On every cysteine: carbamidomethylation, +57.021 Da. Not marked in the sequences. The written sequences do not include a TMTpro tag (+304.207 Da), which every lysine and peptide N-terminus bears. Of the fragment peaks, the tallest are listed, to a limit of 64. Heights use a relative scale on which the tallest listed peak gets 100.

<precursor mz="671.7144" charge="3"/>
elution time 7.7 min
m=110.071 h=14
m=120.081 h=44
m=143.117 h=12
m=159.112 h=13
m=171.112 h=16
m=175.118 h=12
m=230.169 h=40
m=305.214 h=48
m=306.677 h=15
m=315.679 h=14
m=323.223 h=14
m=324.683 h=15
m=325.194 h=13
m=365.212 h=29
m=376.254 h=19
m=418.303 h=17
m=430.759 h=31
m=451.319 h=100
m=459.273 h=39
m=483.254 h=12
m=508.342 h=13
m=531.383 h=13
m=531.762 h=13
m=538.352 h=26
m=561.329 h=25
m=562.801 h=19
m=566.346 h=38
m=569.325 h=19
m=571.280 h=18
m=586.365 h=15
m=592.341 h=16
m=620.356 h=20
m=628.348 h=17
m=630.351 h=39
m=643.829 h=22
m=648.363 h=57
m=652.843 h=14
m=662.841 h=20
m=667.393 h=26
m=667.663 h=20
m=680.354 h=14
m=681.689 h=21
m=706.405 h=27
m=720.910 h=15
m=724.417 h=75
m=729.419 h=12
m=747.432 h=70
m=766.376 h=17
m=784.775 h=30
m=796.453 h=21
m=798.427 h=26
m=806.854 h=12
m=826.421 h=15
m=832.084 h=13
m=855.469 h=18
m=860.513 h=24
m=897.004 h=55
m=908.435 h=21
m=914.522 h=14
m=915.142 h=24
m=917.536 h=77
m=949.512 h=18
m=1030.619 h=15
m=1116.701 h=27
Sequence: AGQSVIGLQMGTN(deam)K [99%]
Precursor mass error: -0.4 ppm
Bond coverage: 11 of 13
From protein: Calponin-3 (CNN3, Q15417)
Neutral mass: 2012.121 Da
Order not fixed by the main ion series: G2-Q3, Q9-M10
Labelled peaks:
451.319	y1
917.536	b7
724.417	y4
747.432	b5
648.363	b4
305.214	tag ion
630.351	b4-H2O
566.346	y2
706.405	y4-H2O
667.393	y3
561.329	b3
860.513	b6
376.254	b1
1030.619	b8
325.194	y3-H2O²⁺
483.254	y6-H2O²⁺
729.419	b5-H2O

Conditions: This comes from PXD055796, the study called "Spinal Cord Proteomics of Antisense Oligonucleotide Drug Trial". In terms of species, the sample is from Homo sapiens. For digestion, trypsin was used. The instrument was Orbitrap Astral, and the fragmentation method was HCD.